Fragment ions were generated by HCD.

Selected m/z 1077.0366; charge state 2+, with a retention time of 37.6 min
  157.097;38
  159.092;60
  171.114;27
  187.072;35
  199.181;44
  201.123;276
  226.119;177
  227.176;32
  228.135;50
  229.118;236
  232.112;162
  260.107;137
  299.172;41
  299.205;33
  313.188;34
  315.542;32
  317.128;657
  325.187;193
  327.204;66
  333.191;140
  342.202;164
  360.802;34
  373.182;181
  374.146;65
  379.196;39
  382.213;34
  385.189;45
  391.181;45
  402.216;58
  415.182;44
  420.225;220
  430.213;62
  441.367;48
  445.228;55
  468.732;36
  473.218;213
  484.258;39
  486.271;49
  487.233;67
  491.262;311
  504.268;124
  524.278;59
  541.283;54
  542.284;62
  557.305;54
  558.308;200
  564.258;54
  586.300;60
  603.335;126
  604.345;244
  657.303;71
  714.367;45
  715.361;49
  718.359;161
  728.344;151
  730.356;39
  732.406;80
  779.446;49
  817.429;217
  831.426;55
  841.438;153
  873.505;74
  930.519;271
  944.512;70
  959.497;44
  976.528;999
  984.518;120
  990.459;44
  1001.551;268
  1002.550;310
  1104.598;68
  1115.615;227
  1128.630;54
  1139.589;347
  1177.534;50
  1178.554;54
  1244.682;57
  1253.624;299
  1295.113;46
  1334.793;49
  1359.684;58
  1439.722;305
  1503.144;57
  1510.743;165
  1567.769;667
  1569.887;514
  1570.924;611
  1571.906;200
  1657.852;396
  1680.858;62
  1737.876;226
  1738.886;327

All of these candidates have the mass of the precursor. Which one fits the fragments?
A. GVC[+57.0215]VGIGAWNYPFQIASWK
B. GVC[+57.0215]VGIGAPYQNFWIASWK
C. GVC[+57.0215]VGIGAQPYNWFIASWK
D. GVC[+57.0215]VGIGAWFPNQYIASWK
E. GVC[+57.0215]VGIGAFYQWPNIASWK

The answer is A. b and y ions matched: 19 for A, 14 for B, 14 for C, 15 for D and 14 for E.

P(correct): 0.99
Assignments:
333.19  y2
420.23  y3
491.26  y4
604.35  y5
732.41  y6
976.53  y8
1139.59  y9
1253.62  y10
1439.72  y11
1510.74  y12
1567.77  y13
1680.86  y14
1737.88  y15
157.10  b2
317.13  b3
473.22  b5
586.30  b6
714.37  b8
1177.53  b11
402.22  y3-H2O
959.50  y8-NH3
558.31  a6
228.14  internal-GIG
299.17  internal-GIGA
313.19  internal-QIA
327.20  internal-VGIG
430.21  internal-C[+57.0215]VGI
486.27  internal-PFQI
557.31  internal-PFQIA
159.09  imm W
1738.89  y15 isotope